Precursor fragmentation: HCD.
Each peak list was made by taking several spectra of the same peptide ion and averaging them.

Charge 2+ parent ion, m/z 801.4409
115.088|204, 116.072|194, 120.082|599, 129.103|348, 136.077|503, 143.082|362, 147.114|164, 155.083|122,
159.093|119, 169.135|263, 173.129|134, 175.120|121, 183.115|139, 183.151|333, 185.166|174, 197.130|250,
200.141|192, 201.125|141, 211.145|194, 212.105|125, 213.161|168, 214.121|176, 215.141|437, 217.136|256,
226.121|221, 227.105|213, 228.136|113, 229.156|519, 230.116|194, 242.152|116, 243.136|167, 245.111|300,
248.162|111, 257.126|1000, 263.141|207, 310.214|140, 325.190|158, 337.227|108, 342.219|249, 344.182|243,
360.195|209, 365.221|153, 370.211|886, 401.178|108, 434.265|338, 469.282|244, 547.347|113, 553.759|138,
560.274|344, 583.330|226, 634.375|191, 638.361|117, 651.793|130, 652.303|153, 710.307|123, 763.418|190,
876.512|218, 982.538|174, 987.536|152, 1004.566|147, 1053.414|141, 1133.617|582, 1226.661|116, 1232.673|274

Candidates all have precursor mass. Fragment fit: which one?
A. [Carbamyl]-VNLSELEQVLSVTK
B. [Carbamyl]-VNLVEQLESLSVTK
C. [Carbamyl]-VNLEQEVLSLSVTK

B

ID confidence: secure, 99%
What each peak is: 115.09 = a1 | 129.10 = y1-H2O | 143.08 = b1 | 147.11 = y1 | 248.16 = y2 | 257.13 = b2 | 342.22 = a3 | 370.21 = b3 | 434.27 = y4 | 469.28 = b4 | 547.35 = y5 | 634.38 = y6 | 763.42 = y7 | 876.51 = y8 | 987.54 = y9-NH3 | 1004.57 = y9 | 1133.62 = y10 | 1232.67 = y11